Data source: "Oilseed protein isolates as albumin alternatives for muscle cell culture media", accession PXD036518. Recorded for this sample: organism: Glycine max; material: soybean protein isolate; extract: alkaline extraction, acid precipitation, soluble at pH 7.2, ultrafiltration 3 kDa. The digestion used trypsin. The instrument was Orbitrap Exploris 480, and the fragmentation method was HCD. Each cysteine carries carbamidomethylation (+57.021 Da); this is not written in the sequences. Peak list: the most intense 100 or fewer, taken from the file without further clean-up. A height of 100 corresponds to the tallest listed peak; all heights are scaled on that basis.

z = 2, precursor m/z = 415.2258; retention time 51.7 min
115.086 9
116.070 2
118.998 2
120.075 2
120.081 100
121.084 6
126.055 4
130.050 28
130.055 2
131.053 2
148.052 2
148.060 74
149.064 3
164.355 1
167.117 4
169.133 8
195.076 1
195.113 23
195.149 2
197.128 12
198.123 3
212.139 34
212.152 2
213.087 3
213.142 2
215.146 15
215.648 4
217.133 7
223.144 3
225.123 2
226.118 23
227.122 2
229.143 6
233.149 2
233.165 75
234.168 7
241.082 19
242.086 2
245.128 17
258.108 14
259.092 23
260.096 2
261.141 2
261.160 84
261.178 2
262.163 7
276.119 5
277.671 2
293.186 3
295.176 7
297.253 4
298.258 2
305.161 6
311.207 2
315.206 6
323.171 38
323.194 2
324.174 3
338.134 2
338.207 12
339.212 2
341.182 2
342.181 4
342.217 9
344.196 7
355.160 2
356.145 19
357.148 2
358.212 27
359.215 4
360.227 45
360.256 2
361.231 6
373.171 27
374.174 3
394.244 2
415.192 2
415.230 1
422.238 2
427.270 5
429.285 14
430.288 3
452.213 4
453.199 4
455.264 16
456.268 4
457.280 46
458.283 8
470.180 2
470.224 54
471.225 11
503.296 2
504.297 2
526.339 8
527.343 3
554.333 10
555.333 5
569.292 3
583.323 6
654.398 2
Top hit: FLVPPQE - 98%
PTMs: none
Molecular formula: C40H60N8O11
Theoretical neutral mass: 828.4382 Da
Share of listed intensity explained: 74%
Backbone bonds with an ion: 5 of 6
Measured neutral mass: 828.437 Da
Specificity: one end was not made by the enzyme
Order not shown by the fragments: F1-L2
Interpreted peaks: y1 at 148.06; y2 at 276.12; y3 at 373.17; y4 at 470.22; y5 at 569.29; b2 at 261.16; b3 at 360.23; b4 at 457.28; b5 at 554.33; y1-H2O at 130.05; y2-H2O at 258.11; y2-NH3 at 259.09; y3-H2O at 355.16; y3-NH3 at 356.15; y4-H2O at 452.21; y4-NH3 at 453.20; b3-H2O at 342.22; a2 at 233.17; a4 at 429.29; a5 at 526.34; PP-CO internal at 167.12; VP-CO internal at 169.13; PP internal at 195.11; VP internal at 197.13; PQ-CO internal at 198.12; PQ internal at 226.12; PPQ internal at 323.17; VPPQ internal at 422.24; immonium F at 120.08; immonium F isotope at 121.08; y1-H2O isotope at 131.05; y1 isotope at 149.06; PQ internal isotope at 227.12; a2 isotope at 234.17; y2-NH3 isotope at 260.10; b2 isotope at 262.16; PPQ internal isotope at 324.17; y3-NH3 isotope at 357.15; b3 isotope at 361.23; y3 isotope at 374.17; a4 isotope at 430.29; b4 isotope at 458.28; y4 isotope at 471.23; a5 isotope at 527.34; b5 isotope at 555.33